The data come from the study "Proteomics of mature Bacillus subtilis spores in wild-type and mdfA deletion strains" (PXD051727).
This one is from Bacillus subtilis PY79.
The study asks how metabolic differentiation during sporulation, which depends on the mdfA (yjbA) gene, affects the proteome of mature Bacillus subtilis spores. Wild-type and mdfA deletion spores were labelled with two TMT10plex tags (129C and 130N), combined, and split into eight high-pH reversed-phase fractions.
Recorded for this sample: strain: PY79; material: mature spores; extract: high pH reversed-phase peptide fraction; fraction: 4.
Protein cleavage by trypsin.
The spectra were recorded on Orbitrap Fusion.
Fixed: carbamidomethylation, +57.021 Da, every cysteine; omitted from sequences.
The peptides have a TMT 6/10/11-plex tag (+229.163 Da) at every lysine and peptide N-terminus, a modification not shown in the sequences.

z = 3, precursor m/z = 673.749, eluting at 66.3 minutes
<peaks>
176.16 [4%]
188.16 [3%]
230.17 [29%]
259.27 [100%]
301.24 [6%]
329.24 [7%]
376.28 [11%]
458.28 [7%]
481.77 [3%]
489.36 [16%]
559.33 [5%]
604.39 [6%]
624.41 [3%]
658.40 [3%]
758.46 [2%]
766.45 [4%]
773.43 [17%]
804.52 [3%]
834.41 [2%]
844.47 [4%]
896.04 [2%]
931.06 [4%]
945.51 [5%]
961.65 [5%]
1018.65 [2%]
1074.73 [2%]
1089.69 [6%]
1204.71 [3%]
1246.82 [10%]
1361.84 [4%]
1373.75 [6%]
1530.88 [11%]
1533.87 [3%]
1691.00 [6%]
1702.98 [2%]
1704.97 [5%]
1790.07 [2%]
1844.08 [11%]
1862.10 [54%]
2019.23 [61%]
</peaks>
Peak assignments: {"376.28": "y1 +K", "489.36": "y2 +I", "604.39": "y3 +D", "961.65": "y4 +K", "1074.73": "y5 +L", "1246.82": "y7 +AT", "1361.84": "y8 +D", "1691.00": "y11 +ETV", "329.24": "b1 +V", "458.28": "b2 +E", "559.33": "b3 +T", "658.40": "b4 +V", "773.43": "b5 +D", "844.47": "b6 +A", "945.51": "b7 +T", "1530.88": "b10 +LKD", "301.24": "a1", "2019.23": "precursor", "230.17": "tag ion"}
Peptide matches:
#1 VETVDATLKDIK (99%)
Formula: C82[13C]12H162N17[15N]3O27
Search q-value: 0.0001
Protein match: Methionine-binding lipoprotein MetQ (metQ, O32167)
Species: Bacillus subtilis
Precursor neutral mass: 2018.225 Da
Residues the ladder does not order: none